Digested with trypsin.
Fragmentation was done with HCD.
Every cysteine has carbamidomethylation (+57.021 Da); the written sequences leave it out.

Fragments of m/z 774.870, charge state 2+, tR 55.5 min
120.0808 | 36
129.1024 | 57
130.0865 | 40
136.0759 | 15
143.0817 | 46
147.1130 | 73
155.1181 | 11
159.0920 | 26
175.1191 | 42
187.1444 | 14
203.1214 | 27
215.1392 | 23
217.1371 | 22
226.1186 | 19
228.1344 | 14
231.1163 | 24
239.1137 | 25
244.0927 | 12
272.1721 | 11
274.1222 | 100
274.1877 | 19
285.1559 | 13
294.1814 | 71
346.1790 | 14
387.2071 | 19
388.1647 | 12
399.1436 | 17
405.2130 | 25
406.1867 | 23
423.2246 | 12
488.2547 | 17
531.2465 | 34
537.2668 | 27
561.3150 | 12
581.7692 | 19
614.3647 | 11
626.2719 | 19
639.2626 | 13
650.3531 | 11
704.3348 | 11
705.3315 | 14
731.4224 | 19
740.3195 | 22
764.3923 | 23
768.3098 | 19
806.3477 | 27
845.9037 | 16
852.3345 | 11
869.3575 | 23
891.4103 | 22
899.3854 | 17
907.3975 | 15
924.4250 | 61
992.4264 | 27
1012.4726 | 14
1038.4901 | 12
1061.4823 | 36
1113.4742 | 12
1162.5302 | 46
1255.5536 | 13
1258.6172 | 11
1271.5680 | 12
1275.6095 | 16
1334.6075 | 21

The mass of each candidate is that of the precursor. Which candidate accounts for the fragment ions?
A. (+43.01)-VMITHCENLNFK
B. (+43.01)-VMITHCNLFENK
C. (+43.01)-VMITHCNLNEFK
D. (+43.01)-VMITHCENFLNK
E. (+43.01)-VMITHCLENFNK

C
Matching b and y ions: 14 for A, 16 for B, 19 for C, 12 for D and 12 for E.

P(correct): 0.99
Peak annotations:
y1 147.1130
y2 294.1814
y3 423.2246
y4 537.2668
y5 650.3531
y6 764.3923
y7 924.4250
y8 1061.4823
y8^2 531.2465
y9 1162.5302
y9^2 581.7692
y10 1275.6095
b1 143.0817
b2 274.1222
b3 387.2071
b4 488.2547
b7 899.3854
b8 1012.4726
b10 1255.5536
y1-18 129.1024
y1-17 130.0865
y3-18 405.2130
y7-17 907.3975
int(IT-28) 187.1444
int(IT) 215.1392
int(NL) 228.1344
int(TH) 239.1137
int(NE) 244.0927
int(MIT) 346.1790
int(CNL) 388.1647
int(THC) 399.1436
imm(F) 120.0808